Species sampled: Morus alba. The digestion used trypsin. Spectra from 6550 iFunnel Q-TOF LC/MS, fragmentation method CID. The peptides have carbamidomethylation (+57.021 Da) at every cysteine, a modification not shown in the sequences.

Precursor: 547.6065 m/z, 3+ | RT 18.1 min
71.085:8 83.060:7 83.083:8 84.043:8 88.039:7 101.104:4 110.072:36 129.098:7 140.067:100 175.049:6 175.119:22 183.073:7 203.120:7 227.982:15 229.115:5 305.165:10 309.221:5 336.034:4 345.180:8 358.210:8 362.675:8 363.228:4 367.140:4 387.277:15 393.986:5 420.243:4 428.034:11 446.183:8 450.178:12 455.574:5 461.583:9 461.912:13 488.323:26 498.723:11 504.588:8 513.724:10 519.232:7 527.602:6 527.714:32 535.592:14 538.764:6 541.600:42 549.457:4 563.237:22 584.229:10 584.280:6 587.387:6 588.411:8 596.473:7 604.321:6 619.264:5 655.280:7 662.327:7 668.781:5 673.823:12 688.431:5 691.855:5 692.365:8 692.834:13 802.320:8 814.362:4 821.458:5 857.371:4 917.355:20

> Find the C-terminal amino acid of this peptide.
That is arginine (R).

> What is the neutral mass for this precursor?
Using (m/z − 1.00728) × 3, the mass is 1639.798 Da.

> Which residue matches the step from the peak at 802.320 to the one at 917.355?
With a residue mass of 115.027, aspartate (D) matches the gap of 115.035.

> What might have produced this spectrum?
EESRGNEDHVTVIR (prob. 0.99)

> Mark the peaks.
E-H2O immonium (84.04), D immonium (88.04), H immonium (110.07), y1 (175.12), y3 (387.28), y7^2 (420.24), b8-H2O^2 (450.18), y4 (488.32), y13^3 (504.59), b9^2 (527.71), precursor-H2O^3 (541.60), y5 (587.39), b11-NH3^2 (619.26), b6-H2O (655.28), b12-NH3^2 (668.78), y12^2 (691.86), b7 (802.32), y7-H2O (821.46), b8 (917.36)